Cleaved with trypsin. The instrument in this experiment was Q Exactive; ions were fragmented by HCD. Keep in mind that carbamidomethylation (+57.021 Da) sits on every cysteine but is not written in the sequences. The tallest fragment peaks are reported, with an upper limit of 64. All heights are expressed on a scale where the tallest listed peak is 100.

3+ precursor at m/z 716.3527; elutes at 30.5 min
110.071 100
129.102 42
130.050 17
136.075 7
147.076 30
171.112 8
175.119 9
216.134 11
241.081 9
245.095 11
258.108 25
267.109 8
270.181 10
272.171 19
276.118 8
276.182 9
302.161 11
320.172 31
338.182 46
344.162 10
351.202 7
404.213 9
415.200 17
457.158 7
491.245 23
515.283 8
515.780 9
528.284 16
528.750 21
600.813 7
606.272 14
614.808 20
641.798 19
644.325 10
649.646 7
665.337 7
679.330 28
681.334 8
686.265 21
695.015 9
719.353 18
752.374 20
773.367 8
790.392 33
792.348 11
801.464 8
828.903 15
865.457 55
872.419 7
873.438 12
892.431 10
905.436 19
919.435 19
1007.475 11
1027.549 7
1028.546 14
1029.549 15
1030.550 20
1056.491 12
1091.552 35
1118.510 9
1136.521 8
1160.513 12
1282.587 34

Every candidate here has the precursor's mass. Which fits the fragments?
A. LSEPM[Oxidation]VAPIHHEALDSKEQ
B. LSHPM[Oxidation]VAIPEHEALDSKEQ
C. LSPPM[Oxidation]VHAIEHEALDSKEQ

LSHPM[Oxidation]VAIPEHEALDSKEQ, choice B. Count the b and y ions that match: 15 for A, 22 for B and 15 for C.

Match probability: 99%
Labelled peaks:
110.071	H immonium
130.050	y1-17
147.076	y1
171.112	int VA
216.134	int SK
245.095	int PM[Oxidation]
258.108	y2-18
267.109	int EH
276.118	y2
320.172	b3-18
338.182	b3
344.162	int PM[Oxidation]V
404.213	y3
415.200	int PM[Oxidation]VA
491.245	y4
528.284	int PM[Oxidation]VAI
528.750	y9^2+
606.272	y5
614.808	b11^2+
641.798	y11^2+
649.646	y17^3+
679.330	b12^2+
681.334	b6
695.015	parent-64^3+
719.353	y6
752.374	b7
773.367	y7-17
790.392	y7
801.464	b8-64
828.903	b15^2+
865.457	b8
872.419	b16^2+
873.438	y16-64^2+
905.436	y16^2+
919.435	y8
1027.549	b10-64
1056.491	y9
1091.552	b10
1282.587	y11